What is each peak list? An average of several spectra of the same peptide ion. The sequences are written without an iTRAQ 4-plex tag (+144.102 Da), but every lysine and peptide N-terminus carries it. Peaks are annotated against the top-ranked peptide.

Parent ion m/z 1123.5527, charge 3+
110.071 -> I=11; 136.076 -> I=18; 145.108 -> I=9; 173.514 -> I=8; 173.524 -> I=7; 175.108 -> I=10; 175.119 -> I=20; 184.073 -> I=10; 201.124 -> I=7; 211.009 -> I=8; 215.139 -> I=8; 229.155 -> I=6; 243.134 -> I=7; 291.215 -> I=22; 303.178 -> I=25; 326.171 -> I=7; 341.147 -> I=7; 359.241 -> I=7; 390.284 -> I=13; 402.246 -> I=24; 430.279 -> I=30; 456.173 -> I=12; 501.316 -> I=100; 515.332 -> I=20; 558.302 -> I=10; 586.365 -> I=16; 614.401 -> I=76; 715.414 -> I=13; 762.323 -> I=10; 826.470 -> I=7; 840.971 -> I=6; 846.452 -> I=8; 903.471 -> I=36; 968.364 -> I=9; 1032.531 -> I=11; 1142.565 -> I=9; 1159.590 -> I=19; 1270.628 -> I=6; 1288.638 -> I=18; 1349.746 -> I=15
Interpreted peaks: 501.32 [b4], 614.40 [b5], 903.47 [y8], 430.28 [b3], 303.18 [y2], 402.25 [y3], 515.33 [y4], 175.12 [y1], 1159.59 [y10], 136.08 [immonium Y], 1288.64 [y11], 586.37 [y5], 715.41 [y6], 456.17 [PDQD internal], 1142.57 [y10-NH3], 145.11 [tag ion], 846.45 [y7], 215.14 [LE-CO internal], 243.13 [LE internal], 326.17 [LPD internal], 359.24 [b2], 341.15 [PDQ internal], 201.12 [VT internal], 1270.63 [y11-H2O]
Rank 1: TLAALPDQDSFYDVTDALEQQGMEALVQR
Match confidence: confident
Elemental formula: C143[13C]3H230N37[15N]O51S | Calculated mass: 3367.6364 Da | Matched intensity: 76% | Order not shown by the fragments: T1-L2, P6-L18

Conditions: The analysed material came from Plasmodium falciparum. Fragmentation was done with HCD.